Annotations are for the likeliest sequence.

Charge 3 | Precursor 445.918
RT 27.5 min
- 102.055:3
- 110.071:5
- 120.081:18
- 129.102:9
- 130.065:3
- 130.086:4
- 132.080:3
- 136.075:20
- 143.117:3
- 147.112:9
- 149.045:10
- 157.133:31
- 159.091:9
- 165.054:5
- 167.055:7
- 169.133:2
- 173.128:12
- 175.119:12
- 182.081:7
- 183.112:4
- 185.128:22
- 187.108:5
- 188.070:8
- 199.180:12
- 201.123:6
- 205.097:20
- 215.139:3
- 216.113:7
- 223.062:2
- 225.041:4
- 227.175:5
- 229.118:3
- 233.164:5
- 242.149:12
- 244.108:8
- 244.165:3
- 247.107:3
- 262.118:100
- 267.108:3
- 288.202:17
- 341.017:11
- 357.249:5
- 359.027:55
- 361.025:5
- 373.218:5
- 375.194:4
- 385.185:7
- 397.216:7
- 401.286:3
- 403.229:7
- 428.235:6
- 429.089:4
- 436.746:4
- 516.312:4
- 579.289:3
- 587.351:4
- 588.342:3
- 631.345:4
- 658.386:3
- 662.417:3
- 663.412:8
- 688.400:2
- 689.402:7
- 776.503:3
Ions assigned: y1+ = 175.119; y2+ = 288.202; y3+ = 403.229; y4+ = 516.312; y5+ = 587.351; y6+ = 658.386; b2+ = 242.149; b5+ = 579.289; Imm-E = 102.055; Imm-H = 110.071
Peptide call: QIHEAVAAIDLR, 85%
Formula: C58H98N18O18
Theoretical neutral mass: 1334.7306 Da
Share of listed intensity explained: 12%
Cleavages seen: 8 of 11
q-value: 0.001
Residues whose order the peaks leave open: Q1-I2, H3-A5

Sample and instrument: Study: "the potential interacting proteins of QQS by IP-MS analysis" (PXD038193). The sample was sourced from Arabidopsis thaliana. Conditions of this sample: material: anthers; time: flower stage 12-15; genotype: QQS overexpression (35S:QQS-Flag); extract: anti-FLAG immunoprecipitation. The protein sample was treated with trypsin for digestion. Instrument: LTQ, HCD.